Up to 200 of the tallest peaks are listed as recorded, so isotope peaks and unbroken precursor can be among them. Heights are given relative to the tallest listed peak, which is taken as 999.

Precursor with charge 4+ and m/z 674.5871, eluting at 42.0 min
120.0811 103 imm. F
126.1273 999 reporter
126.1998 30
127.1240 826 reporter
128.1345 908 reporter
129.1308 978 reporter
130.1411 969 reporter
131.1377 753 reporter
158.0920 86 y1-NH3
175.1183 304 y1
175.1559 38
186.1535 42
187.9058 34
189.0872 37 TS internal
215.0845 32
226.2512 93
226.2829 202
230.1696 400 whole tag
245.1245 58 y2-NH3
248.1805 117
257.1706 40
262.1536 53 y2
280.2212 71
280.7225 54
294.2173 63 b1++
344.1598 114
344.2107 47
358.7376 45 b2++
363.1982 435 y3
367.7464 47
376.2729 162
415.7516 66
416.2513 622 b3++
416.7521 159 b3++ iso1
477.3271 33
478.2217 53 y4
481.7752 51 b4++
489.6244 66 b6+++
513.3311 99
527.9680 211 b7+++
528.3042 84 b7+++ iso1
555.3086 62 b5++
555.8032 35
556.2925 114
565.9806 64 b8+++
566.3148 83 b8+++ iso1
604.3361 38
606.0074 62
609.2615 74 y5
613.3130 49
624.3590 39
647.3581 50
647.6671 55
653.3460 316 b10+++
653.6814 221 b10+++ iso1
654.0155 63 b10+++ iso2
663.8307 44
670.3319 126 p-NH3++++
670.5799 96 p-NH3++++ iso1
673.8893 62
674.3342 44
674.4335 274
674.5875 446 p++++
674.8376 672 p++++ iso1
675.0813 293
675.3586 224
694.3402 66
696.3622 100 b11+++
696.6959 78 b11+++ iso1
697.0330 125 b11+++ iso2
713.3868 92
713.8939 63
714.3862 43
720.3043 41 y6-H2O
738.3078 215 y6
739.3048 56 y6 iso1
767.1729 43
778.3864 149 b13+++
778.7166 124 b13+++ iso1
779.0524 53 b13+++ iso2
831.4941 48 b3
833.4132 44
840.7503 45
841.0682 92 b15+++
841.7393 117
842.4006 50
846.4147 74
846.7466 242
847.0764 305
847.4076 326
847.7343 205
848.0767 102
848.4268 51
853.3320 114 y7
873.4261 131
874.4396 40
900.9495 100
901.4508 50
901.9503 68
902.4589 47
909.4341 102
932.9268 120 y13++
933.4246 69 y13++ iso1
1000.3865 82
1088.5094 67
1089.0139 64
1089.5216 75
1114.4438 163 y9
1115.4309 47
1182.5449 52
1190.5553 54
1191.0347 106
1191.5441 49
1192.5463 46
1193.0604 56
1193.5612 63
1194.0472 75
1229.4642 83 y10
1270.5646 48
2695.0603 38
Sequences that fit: {"[TMT6plex]-K[TMT6plex]EDMFK[TMT6plex]DNFDEMDTSR": 0.99}
Formula: C107[13C]12H186N25[15N]3O38S2
Precursor error: -1.7 ppm
Bonds covered: 15 of 15
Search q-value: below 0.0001
Source protein: Tubulin gamma-1 chain (TUBG1, P23258)
Protein positions: 410-425
Measured neutral mass: 2694.319 Da

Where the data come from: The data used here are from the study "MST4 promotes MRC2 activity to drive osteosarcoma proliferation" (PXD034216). Source organism: Homo sapiens. The sample: strain: SaOS-2; material: osteosarcoma cells; tmt mix: MST4 overexpression and empty vector control, three replicates each. Digestion of the proteins employed trypsin. The measurements used Orbitrap Fusion as the mass spectrometer and HCD for fragmentation.